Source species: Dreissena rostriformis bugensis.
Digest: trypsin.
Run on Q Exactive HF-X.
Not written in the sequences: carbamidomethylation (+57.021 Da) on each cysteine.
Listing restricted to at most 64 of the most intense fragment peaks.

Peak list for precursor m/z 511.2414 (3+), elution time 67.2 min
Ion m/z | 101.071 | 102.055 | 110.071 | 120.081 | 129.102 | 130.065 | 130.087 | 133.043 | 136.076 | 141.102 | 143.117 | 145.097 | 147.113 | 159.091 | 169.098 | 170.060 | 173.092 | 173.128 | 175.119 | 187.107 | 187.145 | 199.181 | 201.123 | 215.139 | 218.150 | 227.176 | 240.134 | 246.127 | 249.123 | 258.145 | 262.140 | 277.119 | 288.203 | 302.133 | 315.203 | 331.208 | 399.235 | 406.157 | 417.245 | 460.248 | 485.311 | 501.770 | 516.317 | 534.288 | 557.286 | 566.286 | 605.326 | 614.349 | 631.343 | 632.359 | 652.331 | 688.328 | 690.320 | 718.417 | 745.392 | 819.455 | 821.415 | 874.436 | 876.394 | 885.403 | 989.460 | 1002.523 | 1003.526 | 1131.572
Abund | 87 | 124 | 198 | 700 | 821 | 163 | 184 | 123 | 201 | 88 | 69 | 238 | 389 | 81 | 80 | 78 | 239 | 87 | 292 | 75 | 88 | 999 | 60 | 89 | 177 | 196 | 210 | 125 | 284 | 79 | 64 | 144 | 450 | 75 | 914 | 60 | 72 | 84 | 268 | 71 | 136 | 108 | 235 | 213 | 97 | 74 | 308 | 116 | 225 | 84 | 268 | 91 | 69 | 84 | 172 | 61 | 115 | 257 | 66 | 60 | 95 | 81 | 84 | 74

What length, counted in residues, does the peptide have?
13 residues long.

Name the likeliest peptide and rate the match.
FEEFCTLAGSKDK (0.99)

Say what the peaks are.
mz,ion
129.102,y1-H2O
120.081,imm. F
147.113,y1
605.326,y6
249.123,a2
534.288,y5
130.087,y1-NH3
277.119,b2
102.055,imm. E
133.043,imm. C(cam)
406.157,b3
718.417,y7
187.107,y3-NH3++
262.140,y2
819.455,y8
Another precursor seems to contribute: IITAEKEMEGLPAK, 3+, precursor 510.61. Ions: y2 218.150, b2 227.176, y3 315.203, y5 485.311, y6 614.349, y7 745.392, y8 874.436, y9 1002.523, y10 1131.572